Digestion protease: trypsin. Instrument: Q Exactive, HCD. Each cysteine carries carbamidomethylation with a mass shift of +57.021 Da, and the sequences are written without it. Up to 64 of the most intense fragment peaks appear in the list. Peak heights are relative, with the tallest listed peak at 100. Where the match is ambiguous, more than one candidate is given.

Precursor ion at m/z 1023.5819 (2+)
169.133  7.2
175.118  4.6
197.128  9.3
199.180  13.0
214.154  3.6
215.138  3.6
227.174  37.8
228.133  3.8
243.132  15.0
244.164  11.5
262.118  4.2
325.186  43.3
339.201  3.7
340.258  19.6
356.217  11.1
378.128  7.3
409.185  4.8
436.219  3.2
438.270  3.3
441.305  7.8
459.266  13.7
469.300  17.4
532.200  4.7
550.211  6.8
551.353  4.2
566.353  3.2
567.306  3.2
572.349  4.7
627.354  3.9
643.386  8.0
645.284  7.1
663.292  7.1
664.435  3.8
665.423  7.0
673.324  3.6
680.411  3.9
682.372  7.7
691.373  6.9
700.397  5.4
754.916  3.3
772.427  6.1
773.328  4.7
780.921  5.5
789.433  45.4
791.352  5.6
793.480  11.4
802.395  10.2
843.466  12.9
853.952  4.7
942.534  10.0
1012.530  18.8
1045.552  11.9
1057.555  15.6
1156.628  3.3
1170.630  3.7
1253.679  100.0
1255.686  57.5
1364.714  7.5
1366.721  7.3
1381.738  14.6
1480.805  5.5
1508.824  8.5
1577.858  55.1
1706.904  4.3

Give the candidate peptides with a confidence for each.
{"LLLEPVQPVDVAEAIGNLR": "99%"}

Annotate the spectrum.
PV-CO internal 169.133, y1 175.118, PV internal 197.128, a2 199.180, LE-CO internal 215.138, b2 227.174, VQ internal 228.133, LE internal 243.132, PVQ internal 325.186, b3 340.258, LLE internal 356.217, a4 441.305, y4 459.266, b4 469.300, b5 566.353, y5 572.349, y6 643.386, b6 665.423, y13-H2O++ 682.372, y13++ 691.373, y7 772.427, y15-NH3++ 780.921, y15++ 789.433, b7 793.480, y8 843.466, y16++ 853.952, y9 942.534, y10 1057.555, y11 1156.628, y12 1253.679, y13-NH3 1364.714, y13 1381.738, y14 1480.805, y15 1577.858, y16 1706.904

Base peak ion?
Ion y12 is the peak at m/z 1253.679: the last 12 residues (PVDVAEAIGNLR), charge 1+.

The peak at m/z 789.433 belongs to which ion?
m/z 789.433 is labelled y15++, which refers to the last 15 residues (PVQPVDVAEAIGNLR), charge 2+.